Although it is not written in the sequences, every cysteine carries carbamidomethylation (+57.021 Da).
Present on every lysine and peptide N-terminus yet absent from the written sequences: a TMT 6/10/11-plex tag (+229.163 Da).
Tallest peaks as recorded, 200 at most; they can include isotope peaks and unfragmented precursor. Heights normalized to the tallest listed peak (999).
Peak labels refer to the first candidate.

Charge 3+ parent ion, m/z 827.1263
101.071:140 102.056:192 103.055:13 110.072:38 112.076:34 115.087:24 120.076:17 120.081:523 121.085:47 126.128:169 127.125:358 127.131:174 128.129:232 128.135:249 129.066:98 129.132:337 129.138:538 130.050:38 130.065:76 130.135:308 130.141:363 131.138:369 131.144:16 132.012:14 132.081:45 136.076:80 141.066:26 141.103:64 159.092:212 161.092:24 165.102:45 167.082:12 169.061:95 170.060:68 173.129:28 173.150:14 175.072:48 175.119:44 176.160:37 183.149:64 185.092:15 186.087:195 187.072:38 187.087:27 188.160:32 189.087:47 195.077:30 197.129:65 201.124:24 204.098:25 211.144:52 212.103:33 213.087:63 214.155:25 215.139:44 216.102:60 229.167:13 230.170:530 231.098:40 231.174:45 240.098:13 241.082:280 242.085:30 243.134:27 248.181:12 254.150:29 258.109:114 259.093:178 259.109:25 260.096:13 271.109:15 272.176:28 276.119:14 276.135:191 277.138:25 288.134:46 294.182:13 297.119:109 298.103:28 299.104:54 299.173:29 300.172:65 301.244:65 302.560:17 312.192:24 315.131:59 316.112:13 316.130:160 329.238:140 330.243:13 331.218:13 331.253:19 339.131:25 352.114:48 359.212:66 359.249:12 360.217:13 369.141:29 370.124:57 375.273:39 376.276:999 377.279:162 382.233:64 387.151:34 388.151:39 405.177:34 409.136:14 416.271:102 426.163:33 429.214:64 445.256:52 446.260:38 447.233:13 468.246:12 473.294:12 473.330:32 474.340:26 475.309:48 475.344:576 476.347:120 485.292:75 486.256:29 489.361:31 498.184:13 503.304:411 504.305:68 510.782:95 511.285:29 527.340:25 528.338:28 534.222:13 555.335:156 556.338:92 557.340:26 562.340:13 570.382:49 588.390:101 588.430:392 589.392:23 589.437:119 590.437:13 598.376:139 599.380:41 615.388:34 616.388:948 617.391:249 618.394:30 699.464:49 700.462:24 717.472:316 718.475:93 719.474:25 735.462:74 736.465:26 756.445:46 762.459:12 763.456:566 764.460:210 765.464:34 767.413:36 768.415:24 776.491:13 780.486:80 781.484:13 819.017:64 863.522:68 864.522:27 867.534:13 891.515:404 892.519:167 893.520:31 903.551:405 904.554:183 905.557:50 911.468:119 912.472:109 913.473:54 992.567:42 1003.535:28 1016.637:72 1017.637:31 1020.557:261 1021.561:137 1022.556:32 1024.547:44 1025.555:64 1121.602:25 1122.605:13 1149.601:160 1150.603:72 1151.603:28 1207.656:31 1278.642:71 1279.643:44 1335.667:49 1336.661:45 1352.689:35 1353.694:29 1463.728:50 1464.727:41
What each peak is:
376.276: y1
475.344: y2
588.430: y3
717.472: y4
903.551: y5
1016.637: y6
329.238: b1
416.271: b2
503.304: b3
616.388: b4
763.456: b5
891.515: b6
1020.557: b7
1149.601: b8
1278.642: b9
1335.667: b10
1463.728: b11
359.249: y1-NH3
699.464: y4-H2O
485.292: b3-H2O
598.376: b4-H2O
1003.535: b7-NH3
301.244: a1
475.309: a3
588.390: a4
735.462: a5
863.522: a6
992.567: a7
1121.602: a8
169.061: EG-H2O internal
173.129: SI-CO internal
175.072: SS internal
186.087: GQ internal
187.072: EG internal
201.124: SI internal
215.139: EL-CO internal
231.098: EE-CO internal
240.098: QE-H2O internal
241.082: EE-H2O internal
243.134: EL internal
258.109: QE internal
259.093: EE internal
272.176: IW-CO internal
276.135: FQ internal
288.134: WE-CO internal
297.119: EGQ-H2O internal
298.103: EEG-H2O internal
299.173: GQI internal
300.172: IW internal
315.131: EGQ internal
316.112: EEG internal
316.130: WE internal
369.141: QEE-H2O internal
387.151: QEE internal
405.177: FQE internal
429.214: IWE internal
534.222: FQEE internal
101.071: immonium Q
102.056: immonium E
120.081: immonium F
159.092: immonium W
230.170: cleaved tag
126.128: reporter
127.125: reporter
127.131: reporter
128.129: reporter
128.135: reporter
129.132: reporter
129.138: reporter
130.135: reporter
130.141: reporter
131.138: reporter
131.144: reporter
121.085: immonium F 13C
231.174: cleaved tag 13C
242.085: EE-H2O internal 13C
259.109: QE internal 13C
260.096: EE internal 13C
277.138: FQ internal 13C
330.243: b1 13C
377.279: y1 13C
476.347: y2 13C
504.305: b3 13C
589.392: a4 13C
589.437: y3 13C
590.437: y3 13C2
599.380: b4-H2O 13C
617.391: b4 13C
618.394: b4 13C2
700.462: y4-H2O 13C
718.475: y4 13C
719.474: y4 13C2
736.465: a5 13C
764.460: b5 13C
765.464: b5 13C2
864.522: a6 13C
892.519: b6 13C
893.520: b6 13C2
904.554: y5 13C
905.557: y5 13C2
1017.637: y6 13C
1021.561: b7 13C
1022.556: b7 13C2
1122.605: a8 13C
1150.603: b8 13C
1151.603: b8 13C2
1279.643: b9 13C
1336.661: b10 13C
1464.727: b11 13C
Best hit: VSSIFQEEEGQIWELVK
Certainty: 99%
Molecular formula: C108[13C]8H181N23[15N]2O34
Mass error: +6.4 ppm
Share of listed intensity explained: 82%
Bonds covered: 16 of 16
Protein: Nestin (Nes, Q6P5H2)
Position in protein: 483-499
Protein's organism: Mus musculus
Stretches of unproven order: none

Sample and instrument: The biological source of the sample is Mus musculus. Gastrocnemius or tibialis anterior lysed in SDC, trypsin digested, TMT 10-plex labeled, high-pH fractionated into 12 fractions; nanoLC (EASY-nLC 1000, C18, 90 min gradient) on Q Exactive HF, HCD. Recorded for this sample: material: skeletal muscle. Enzyme: trypsin. Instrument = Q Exactive HF.